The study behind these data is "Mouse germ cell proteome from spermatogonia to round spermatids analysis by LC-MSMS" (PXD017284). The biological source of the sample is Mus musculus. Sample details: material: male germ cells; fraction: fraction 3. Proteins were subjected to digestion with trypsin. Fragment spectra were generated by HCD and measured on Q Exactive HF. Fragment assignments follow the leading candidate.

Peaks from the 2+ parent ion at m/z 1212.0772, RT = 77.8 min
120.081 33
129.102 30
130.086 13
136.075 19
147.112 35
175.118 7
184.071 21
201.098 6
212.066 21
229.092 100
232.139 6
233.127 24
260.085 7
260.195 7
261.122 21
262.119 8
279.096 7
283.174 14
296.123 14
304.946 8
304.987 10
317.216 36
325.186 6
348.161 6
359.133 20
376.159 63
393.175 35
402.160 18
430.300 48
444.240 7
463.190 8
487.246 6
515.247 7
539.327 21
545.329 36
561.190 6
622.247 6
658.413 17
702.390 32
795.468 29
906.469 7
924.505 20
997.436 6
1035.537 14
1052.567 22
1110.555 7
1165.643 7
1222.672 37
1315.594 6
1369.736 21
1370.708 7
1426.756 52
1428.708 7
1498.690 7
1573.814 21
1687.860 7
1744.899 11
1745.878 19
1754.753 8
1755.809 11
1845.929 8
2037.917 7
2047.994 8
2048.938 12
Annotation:
120.081,immonium F
129.102,y1-H2O+
130.086,y1-NH3+
147.112,y1+
201.098,a2+
212.066,b2-NH3+
229.092,b2+
260.195,y2+
262.119,internal-NF
317.216,y3+
348.161,a3+
359.133,b3-NH3+
376.159,b3+
430.300,y4+
463.190,b4+
545.329,y5+
561.190,b5-NH3+
658.413,y6+
795.468,y7+
924.505,y8+
997.436,b18++
1035.537,y9-NH3+
1052.567,y9+
1165.643,y10+
1222.672,y11+
1369.736,y12+
1426.756,y13+
1573.814,y14+
1687.860,y15+
1744.899,y16+
1845.929,y17+
2047.994,y19+
Leading candidate: NNFSDTGNFGFGIQEHIDLGIK (almost certain, 99%)
Chemical formula: C108H159N29O35
Theoretical neutral mass: 2422.1553 Da
Precursor error: -6.4 ppm
Share of listed intensity explained: 66%
Cleavages seen: 20 of 21
Organism: Mus musculus
Stretches of unproven order: none